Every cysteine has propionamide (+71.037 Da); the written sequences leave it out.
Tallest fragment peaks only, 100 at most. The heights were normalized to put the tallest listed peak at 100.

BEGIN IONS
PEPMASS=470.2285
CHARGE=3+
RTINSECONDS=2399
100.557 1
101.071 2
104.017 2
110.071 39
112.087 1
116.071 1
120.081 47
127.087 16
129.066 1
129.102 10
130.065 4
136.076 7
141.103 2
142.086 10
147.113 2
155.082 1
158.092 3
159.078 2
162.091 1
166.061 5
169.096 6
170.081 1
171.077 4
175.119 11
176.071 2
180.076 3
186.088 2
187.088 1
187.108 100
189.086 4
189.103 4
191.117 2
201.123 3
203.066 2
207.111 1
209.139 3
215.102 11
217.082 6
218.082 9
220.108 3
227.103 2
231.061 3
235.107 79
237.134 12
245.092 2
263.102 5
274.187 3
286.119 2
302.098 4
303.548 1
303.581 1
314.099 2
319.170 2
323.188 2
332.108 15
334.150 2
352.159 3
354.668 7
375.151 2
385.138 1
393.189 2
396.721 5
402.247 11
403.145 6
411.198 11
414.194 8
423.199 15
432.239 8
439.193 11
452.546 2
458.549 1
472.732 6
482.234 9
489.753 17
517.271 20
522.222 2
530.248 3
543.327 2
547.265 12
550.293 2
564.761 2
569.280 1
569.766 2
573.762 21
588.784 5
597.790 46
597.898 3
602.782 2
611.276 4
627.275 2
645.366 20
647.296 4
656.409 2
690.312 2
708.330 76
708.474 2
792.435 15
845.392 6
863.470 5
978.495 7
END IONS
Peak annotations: 175.119 y1 +R, 274.187 y2 +V, 402.247 y3 +Q, 517.271 y4 +D, 645.366 y5 +K, 323.188 y5++, 792.435 y6 +F, 396.721 y6++, 863.470 y7 +A, 432.239 y7++, 978.495 y8 +D, 489.753 y8++, 547.265 y9++ +D, 597.790 y10++ +T, 215.102 b2 +DV, 158.092 y1-NH3, 588.784 y10-H2O++, 187.108 a2, 189.086 internal TD-CO, 201.123 internal VT, 203.066 internal DD-CO, 217.082 internal TD, 231.061 internal DD, 302.098 internal DDA, 314.099 internal TDD-H2O, 332.108 internal TDD, 403.145 internal TDDA, 101.071 immonium Q, 112.087 immonium R-NH3, 120.081 immonium F
Rank 1: DVTDDAFKDQVR [firm, 99%]
Molecular formula: C59H93N17O23 | Monoisotopic mass: 1407.6630 Da | Intensity explained: 46% | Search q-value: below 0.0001

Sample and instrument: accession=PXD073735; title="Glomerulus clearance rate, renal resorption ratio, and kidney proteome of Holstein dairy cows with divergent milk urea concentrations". The sample is from Bos taurus. The sample: strain: German Holstein; material: kidney cortex and medulla; medium: total mixed ration, 15% crude protein. Cleavage enzyme: trypsin. Instrument: Q Exactive HF.